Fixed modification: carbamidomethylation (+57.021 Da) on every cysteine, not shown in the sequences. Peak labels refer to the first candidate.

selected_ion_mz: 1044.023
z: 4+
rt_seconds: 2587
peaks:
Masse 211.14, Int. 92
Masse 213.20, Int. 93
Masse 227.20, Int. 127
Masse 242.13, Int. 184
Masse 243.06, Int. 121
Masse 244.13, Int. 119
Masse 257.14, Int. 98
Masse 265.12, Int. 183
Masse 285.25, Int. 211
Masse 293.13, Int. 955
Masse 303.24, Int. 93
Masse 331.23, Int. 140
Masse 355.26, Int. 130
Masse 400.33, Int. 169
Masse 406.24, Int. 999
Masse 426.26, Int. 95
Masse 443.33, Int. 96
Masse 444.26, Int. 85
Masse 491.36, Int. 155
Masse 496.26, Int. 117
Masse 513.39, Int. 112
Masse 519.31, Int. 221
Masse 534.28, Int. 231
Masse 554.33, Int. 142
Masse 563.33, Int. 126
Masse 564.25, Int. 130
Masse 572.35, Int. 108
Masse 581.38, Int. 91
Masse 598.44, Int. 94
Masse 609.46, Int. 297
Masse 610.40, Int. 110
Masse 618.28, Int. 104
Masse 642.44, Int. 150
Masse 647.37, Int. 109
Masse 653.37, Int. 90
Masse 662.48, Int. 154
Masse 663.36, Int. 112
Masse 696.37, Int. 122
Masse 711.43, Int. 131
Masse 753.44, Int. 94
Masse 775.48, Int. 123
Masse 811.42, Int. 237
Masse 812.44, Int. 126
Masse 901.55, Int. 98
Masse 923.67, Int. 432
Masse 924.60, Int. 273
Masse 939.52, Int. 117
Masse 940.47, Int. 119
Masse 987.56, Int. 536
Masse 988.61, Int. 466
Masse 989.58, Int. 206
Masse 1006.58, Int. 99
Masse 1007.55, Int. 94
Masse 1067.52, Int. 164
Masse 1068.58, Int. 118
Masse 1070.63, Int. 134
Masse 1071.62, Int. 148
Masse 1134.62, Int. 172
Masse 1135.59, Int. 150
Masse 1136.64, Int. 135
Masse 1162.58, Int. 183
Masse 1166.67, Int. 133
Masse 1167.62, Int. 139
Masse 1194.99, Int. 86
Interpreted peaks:
303.24	y2 +QR
563.33	y4 +M[Oxidation]L
662.48	y5 +V
775.48	y6 +I
987.56	y8 +PD
1134.62	y9 +M[Oxidation]
285.25	b2 +RQ
496.26	b4 +PN
609.46	b5 +I
696.37	b6 +S
811.42	b7 +D
406.24	b7++
939.52	b8 +Q
1067.52	b9 +Q
534.28	b9++
1166.67	b10 +V
257.14	a2
581.38	a5
610.40	b5 13C
812.44	b7 13C
1068.58	b9 13C
1135.59	y9 13C
Interpretation: RQPNISDQQVSALSYSDQIQQPLTNQVM[Oxidation]PDIVM[Oxidation]LQR
Est. probability: 90%
Molecular formula: C176H290N52O61S2 | Explained intensity: 39% | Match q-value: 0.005 | Order taken from the database: R1-Q2, P3-N4, S11-V27, P29-D30, M33-L34, Q35-R36

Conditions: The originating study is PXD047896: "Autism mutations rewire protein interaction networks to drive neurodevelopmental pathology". The sample was taken from Homo sapiens. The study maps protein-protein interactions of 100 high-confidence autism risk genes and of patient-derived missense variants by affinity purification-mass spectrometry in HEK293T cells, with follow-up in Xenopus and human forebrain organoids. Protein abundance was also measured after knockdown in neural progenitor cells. Conditions of this sample: method: Orbitrap Fusion Lumos, label-free. enzyme=trypsin. Precursors were fragmented using HCD. MS2 resolution: low (0.5 m/z tolerance).